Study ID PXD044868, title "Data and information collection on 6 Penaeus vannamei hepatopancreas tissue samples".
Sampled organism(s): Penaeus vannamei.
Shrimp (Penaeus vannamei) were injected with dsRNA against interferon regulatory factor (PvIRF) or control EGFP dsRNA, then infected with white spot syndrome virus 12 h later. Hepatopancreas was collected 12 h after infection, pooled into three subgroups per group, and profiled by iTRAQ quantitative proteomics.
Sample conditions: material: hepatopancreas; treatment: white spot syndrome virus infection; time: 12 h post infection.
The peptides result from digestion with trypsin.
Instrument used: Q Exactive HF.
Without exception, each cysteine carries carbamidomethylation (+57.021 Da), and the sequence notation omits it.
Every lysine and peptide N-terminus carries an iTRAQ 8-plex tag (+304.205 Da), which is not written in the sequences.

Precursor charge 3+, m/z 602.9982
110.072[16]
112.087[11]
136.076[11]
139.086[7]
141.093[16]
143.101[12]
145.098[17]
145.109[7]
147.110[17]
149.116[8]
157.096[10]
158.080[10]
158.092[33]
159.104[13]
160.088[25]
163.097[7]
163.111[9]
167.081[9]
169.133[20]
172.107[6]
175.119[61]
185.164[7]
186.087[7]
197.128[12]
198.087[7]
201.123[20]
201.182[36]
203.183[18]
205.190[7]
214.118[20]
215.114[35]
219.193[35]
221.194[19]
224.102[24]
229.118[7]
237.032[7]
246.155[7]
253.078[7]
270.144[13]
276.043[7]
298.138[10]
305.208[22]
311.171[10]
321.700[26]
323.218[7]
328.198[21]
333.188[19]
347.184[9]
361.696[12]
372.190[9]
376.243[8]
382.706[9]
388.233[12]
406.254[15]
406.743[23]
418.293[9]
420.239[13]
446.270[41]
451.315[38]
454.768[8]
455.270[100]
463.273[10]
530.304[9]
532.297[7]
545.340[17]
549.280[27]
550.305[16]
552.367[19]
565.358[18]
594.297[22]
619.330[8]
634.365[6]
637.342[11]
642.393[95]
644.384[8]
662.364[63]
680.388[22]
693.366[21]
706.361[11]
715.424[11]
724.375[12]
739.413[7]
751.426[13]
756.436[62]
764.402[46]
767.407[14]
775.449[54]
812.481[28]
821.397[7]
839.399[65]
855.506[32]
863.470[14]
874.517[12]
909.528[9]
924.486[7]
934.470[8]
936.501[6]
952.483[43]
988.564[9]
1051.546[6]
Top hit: TGSSSN[Deamidated]LVNPVLSAR
Reliability: low
Competing matches: TGSSSN[Deamidated]IVNPVLSAR (low)
Explained peaks (first sequence):
| m/z | ion |
|---|---|
| 112.087 | imm R-NH3 |
| 158.092 | y1-NH3 |
| 175.119 | y1 |
| 246.155 | y2 |
| 311.171 | internal VNP |
| 321.700 | y6^2 |
| 333.188 | y3 |
| 406.254 | b1 |
| 446.270 | y4 |
| 463.273 | b2 |
| 532.297 | b3-H2O |
| 545.340 | y5 |
| 550.305 | b3 |
| 619.330 | b4-H2O |
| 637.342 | b4 |
| 642.393 | y6 |
| 706.361 | b5-H2O |
| 724.375 | b5 |
| 739.413 | y7-NH3 |
| 756.436 | y7 |
| 821.397 | b6-H2O |
| 839.399 | b6 |
| 855.506 | y8 |
| 924.486 | a7 |
| 934.470 | b7-H2O |
| 952.483 | b7 |
| 1051.546 | b8 |